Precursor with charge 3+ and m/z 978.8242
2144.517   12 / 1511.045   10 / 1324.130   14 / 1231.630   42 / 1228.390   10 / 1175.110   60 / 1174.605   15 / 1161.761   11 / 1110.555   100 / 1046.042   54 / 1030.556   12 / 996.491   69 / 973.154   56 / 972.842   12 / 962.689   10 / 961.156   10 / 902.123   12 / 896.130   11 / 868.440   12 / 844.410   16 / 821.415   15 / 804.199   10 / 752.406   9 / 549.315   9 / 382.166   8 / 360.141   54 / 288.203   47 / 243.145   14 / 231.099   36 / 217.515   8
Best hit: TEELNKEVASNSELVQSSRSEVTELR 90%
Calculated mass: 2933.4578 Da; Share of listed intensity explained: 71%; Backbone bonds with an ion: 9 of 25; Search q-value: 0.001; Protein's organism: Homo sapiens
Annotated peaks:
- y2 +LR, 288.20
- y13^2, 752.41
- y18^2, 996.49
- y19^2 +V, 1046.04
- y20^2 +E, 1110.56
- y21^2 +K, 1174.61
- y22^2 +N, 1231.63
- b2 +TE, 231.10
- b3 +E, 360.14
- b7, 844.41
- b24^2, 1324.13
- precursor-H2O^3, 972.84
- precursor-NH3^3, 973.15
- int NK, 243.15

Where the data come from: Source organism: Escherichia coli. Seawater filtered to >0.8, 0.2-0.8 and <0.2 µm fractions; urea/thiourea lysis, bead-beating, FASP trypsin digestion, C18 desalting; 90 min nanoLC gradient, Q Exactive, DDA. Recorded for this sample: material: seawater plankton. Protein cleavage by trypsin. Recorded on Q Exactive.